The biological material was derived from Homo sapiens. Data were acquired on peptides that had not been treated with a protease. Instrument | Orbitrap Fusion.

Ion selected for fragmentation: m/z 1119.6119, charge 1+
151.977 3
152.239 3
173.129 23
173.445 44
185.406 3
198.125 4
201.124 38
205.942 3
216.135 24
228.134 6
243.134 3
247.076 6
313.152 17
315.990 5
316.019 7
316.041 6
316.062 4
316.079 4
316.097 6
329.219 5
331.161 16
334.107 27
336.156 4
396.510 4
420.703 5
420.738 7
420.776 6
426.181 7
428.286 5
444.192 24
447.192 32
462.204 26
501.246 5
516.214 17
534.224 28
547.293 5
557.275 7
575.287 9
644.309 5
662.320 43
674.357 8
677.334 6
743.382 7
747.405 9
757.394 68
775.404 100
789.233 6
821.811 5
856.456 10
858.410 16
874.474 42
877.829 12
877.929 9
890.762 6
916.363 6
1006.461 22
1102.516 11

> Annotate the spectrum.
173.129 = a2, 198.125 = int(SK-H2O), 201.124 = b2, 216.135 = int(SK), 228.134 = y2-H2O, 247.076 = int(MD), 313.152 = int(DSK-H2O), 316.097 = int(MDS-H2O), 329.219 = int(SKI), 331.161 = int(DSK), 334.107 = int(MDS), 428.286 = int(SKIV), 447.192 = b4, 462.204 = int(MDSK), 516.214 = b5-H2O, 534.224 = b5, 644.309 = b6-H2O, 662.320 = b6, 747.405 = a7, 757.394 = b7-H2O, 775.404 = b7, 856.456 = b8-H2O, 874.474 = b8

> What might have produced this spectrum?
1. TVMDSKIVQV [firm, 99%]

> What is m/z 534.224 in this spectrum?
The peak at m/z 534.224 is assigned to b5, which represents the first 5 residues (TVMDS), charge 1+.

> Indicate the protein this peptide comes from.
Importin subunit alpha-5 (KPNA1, P52294), residues 433 to 442 (other genes whose proteins hold it: 2).